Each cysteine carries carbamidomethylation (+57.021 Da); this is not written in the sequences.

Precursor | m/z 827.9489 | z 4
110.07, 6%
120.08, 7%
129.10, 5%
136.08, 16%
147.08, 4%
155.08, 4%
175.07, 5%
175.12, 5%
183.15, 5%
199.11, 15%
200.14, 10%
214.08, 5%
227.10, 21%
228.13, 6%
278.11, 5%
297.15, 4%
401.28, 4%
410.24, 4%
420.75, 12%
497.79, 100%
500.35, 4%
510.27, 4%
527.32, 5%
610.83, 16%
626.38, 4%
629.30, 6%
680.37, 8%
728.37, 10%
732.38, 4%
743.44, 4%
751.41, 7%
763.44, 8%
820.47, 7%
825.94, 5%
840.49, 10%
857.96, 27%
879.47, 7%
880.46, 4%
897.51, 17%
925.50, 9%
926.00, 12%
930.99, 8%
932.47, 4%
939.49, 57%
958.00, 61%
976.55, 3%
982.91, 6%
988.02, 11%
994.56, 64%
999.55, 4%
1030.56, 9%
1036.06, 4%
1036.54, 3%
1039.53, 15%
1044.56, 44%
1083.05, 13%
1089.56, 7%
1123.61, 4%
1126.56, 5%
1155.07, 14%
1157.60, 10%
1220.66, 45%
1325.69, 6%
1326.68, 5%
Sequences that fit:
#1 NLSLVVHGPGDLRLENYPIPEPGPNEVLLR at M+1 [highly likely]
Modifications: none
Monoisotopic mass: 3306.7725 Da
Bonds covered: 18 of 29
From protein: Sorbitol dehydrogenase (SORD, Q00796)
Ion assignments:
m/z 497.79: y9^2
m/z 994.56: y9
m/z 939.49: b17^2
m/z 1220.66: y11
m/z 1044.56: b19^2
m/z 857.96: b16^2
m/z 227.10: int(PE)
m/z 897.51: y8
m/z 136.08: imm(Y)
m/z 610.83: y11^2
m/z 199.11: int(PE-CO)
m/z 420.75: y7^2
m/z 988.02: b18^2
m/z 200.14: a2
m/z 1157.60: b21^2
m/z 840.49: y7
m/z 763.44: b7
m/z 1089.56: b11
m/z 820.47: b8
m/z 228.13: b2
m/z 110.07: imm(H)
m/z 527.32: b5
m/z 278.11: int(NY)
m/z 175.12: y1
m/z 1123.61: y10
m/z 500.35: y4
m/z 155.08: int(GP)
m/z 297.15: b3-H2O
m/z 743.44: y6
m/z 401.28: y3
m/z 626.38: b6
m/z 410.24: b4-H2O
m/z 1036.06: b19-NH3^2
m/z 976.55: y9-H2O

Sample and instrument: Derived from Homo sapiens. Fragmentation mode: HCD.